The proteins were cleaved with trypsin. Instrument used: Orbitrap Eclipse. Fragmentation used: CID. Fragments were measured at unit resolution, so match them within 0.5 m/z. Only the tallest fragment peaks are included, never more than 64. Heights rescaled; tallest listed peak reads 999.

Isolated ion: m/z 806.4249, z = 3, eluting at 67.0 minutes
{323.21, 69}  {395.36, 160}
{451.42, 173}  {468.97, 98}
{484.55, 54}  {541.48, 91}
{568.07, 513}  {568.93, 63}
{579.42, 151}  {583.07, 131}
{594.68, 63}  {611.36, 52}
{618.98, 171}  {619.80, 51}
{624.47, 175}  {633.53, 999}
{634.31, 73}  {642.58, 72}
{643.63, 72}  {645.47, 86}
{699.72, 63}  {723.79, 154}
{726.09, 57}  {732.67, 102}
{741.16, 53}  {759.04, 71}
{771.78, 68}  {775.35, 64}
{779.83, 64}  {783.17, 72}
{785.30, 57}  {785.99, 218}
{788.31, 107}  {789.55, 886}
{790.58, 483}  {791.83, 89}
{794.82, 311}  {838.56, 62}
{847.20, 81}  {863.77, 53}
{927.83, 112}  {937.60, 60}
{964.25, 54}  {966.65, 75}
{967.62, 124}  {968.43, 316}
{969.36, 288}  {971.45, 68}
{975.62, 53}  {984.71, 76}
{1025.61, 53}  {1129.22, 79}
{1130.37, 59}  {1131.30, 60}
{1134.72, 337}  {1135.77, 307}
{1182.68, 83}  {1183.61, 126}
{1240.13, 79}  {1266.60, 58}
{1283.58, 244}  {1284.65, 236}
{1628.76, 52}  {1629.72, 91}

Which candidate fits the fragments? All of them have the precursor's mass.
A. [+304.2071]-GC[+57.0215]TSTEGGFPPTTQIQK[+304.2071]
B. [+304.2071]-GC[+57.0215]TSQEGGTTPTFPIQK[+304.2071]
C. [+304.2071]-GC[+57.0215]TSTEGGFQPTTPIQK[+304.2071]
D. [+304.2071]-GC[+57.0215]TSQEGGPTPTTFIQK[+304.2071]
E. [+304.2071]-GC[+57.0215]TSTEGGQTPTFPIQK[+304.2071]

Candidate B. Matched b and y ions by option: 2 for A, 13 for B, 5 for C, 7 for D and 10 for E.

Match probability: 0.99
Explained peaks: 451.42 is y1, 579.42 is y2, 789.55 is y4, 395.36 is y4^2+, 468.97 is y5^2+, 1134.72 is y7, 568.07 is y7^2+, 726.09 is y11^2+, 838.56 is b5, 967.62 is b6, 541.48 is b8^2+, 1182.68 is b9, 1283.58 is b10, 642.58 is b10^2+, 1628.76 is b13, 583.07 is b9-18^2+, 1266.60 is b10-17, 633.53 is b10-18^2+, 732.67 is b12-18^2+, 1135.77 is y7 13C, 1284.65 is b10 13C